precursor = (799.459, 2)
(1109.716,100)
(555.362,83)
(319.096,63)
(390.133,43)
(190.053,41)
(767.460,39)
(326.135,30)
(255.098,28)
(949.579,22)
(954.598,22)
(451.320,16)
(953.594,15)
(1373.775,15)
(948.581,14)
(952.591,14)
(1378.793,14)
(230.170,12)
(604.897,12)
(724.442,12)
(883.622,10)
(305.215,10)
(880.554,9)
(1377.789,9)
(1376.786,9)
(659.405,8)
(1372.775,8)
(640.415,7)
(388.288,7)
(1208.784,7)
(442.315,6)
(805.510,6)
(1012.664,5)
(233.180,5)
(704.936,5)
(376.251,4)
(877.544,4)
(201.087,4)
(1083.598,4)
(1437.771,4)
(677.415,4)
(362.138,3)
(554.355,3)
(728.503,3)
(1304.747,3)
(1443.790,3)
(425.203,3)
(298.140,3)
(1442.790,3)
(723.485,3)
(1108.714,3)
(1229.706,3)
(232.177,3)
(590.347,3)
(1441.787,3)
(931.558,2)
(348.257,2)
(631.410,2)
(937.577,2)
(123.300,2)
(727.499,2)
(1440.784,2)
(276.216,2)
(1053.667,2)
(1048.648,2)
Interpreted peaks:
y1 +K(+304.21) 451.320
y2 +K(+304.21) 883.622
y3 +E 1012.664
y4 +P 1109.716
y4^2+ 555.362
y5 +V 1208.784
y5^2+ 604.897
y6^2+ +A 640.415
y7^2+ +E 704.936
b1 +(+42.01)-M(+15.99) 190.053
b2 +E 319.096
b3 +A 390.133
y6-H2O^2+ 631.410
b2-CH4SO 255.098
b3-CH4SO 326.135
b4-CH4SO 425.203
b7-CH4SO 1083.598
a3 362.138
parent-CH4SO^2+ 767.460
internal EA 201.087
internal PEK(+304.21) 659.405
intact tag 305.215
Putative peptide: (+42.01)-M(+15.99)EAVPEK(+304.21)K(+304.21)
Match confidence: 0.99
Monoisotopic mass: 1596.9042 Da | Matched intensity: 66% | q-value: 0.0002 | Taxon: Mus musculus | Neutral mass: 1596.903 Da | Order not shown by the fragments: none

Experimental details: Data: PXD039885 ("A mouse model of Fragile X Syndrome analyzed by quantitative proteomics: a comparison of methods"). Taxon: Mus musculus. Proteins were digested with trypsin. Instrument: Orbitrap Eclipse; fragmentation: HCD.